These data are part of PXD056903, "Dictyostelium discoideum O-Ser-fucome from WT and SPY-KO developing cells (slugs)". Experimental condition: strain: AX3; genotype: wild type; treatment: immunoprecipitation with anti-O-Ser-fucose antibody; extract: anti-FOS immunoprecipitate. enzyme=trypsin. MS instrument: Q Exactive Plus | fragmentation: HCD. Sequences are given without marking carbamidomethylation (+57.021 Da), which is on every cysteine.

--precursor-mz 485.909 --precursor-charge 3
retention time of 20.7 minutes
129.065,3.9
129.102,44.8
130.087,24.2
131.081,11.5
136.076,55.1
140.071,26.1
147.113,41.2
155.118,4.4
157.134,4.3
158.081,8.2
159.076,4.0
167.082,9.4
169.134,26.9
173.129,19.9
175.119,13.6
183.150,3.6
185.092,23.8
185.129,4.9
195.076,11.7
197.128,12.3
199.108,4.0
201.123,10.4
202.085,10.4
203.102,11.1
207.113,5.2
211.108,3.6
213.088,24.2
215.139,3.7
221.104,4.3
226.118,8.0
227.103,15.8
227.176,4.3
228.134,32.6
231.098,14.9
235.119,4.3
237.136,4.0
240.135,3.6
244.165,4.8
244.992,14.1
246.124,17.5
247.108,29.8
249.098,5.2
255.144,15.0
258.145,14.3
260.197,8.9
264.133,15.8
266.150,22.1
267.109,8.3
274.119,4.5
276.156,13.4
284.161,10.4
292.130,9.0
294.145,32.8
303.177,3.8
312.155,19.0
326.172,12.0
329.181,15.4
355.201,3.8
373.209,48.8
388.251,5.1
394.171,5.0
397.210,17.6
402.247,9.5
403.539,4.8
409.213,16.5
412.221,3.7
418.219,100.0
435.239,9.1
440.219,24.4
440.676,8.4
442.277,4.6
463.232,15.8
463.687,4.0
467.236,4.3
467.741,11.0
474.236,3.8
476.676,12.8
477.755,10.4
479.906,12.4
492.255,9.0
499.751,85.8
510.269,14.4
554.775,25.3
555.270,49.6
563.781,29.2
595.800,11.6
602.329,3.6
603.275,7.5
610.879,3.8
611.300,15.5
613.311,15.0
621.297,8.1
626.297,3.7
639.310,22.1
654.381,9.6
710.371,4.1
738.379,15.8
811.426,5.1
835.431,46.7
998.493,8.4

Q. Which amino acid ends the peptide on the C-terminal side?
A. Lysine, written K.

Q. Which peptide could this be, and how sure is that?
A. ETVQYPVEHPEK (0.99)

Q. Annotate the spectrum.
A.
- 147.113: y1
- 276.156: y2
- 373.209: y3
- 510.269: y4
- 639.310: y5
- 738.379: y6
- 835.431: y7
- 418.219: y7^2+
- 998.493: y8
- 499.751: y8^2+
- 563.781: y9^2+
- 613.311: y10^2+
- 231.098: b2
- 129.102: y1-18
- 130.087: y1-17
- 258.145: y2-18
- 355.201: y3-18
- 492.255: y4-18
- 409.213: y7-18^2+
- 554.775: y9-18^2+
- 555.270: y9-17^2+
- 213.088: b2-18
- 312.155: b3-18
- 603.275: b5-18
- 203.102: a2
- 479.906: precursor-18^3+
- 169.134: internal-PV-28
- 173.129: internal-TV-28
- 197.128: internal-PV
- 199.108: internal-PE-28
- 201.123: internal-TV
- 227.103: internal-PE
- 228.134: internal-VQ
- 235.119: internal-HP
- 249.098: internal-EH-18
- 264.133: internal-QY-28
- 267.109: internal-EH
- 292.130: internal-QY
- 326.172: internal-PVE
- 329.181: internal-TVQ
- 463.232: internal-PVEH
- 136.076: imm Y

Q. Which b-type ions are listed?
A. b2.

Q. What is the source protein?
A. Cell division cycle protein 48 (cdcD, P90532), residues 489 to 500.

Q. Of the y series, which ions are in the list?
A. y1, y2, y3, y4, y5, y6, y7, y8, y9 and y10.

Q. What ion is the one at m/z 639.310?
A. m/z 639.310 = y5; the last 5 residues (EHPEK), charge 1+.